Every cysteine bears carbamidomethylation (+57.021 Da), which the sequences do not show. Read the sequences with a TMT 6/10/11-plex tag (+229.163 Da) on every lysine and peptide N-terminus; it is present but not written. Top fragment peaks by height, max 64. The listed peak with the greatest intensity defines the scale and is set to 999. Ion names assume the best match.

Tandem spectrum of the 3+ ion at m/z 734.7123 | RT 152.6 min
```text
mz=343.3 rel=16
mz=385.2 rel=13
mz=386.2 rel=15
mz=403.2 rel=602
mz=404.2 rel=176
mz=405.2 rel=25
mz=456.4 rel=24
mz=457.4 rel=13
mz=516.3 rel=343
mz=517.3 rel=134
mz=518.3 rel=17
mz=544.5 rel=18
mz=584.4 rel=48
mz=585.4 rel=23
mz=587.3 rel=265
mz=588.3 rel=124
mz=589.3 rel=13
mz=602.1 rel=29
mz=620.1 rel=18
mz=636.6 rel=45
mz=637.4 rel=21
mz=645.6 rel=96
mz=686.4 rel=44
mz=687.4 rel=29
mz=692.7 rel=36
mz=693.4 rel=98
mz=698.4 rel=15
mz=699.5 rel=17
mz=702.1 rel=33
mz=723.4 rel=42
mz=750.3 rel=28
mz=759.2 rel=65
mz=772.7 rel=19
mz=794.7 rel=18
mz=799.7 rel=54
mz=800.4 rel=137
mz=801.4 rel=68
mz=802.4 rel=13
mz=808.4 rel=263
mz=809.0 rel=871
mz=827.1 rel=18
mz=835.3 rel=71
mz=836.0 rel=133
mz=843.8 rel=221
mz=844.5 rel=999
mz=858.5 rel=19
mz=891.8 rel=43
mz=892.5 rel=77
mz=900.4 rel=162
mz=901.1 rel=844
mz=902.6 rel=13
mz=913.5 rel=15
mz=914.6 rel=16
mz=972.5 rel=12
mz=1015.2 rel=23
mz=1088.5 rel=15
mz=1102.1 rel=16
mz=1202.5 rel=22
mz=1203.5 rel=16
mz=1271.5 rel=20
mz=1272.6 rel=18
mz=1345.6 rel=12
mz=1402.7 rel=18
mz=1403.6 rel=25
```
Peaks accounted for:
403.2: y3
404.2: y3 isotope
456.4: b2
516.3: y4
517.3: y4 isotope
584.4: b3
585.4: b3 isotope
587.3: y5
588.3: y5 isotope
602.1: b8++
645.6: b9++
686.4: y6
702.1: b10++
800.4: y7
801.4: y7 isotope
808.4: b12++
843.8: b13++
900.4: b14++
913.5: y8
1202.5: b8
1203.5: b8 isotope
1402.7: b10
Best match: LLQNCNDDSLNVALPMR (0.99)
Modifications: only the fixed ones; Precursor error: +0.7 ppm; Bond coverage: 9 of 16; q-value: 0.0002; Protein: Ubiquitin-protein ligase E3C (UBE3C, Q15386); Position in protein: 154-170; Taxon: Homo sapiens; Precursor neutral mass: 2201.115 Da; Order taken from the database: L1-L2, N4-D8, P15-R17

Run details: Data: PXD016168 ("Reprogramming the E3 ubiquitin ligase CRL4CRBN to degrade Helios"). This one is from Homo sapiens. For digestion, trypsin was used. Acquisition details: instrument Orbitrap Fusion Lumos, fragmentation CID. Fragment m/z values are accurate only to about 0.5.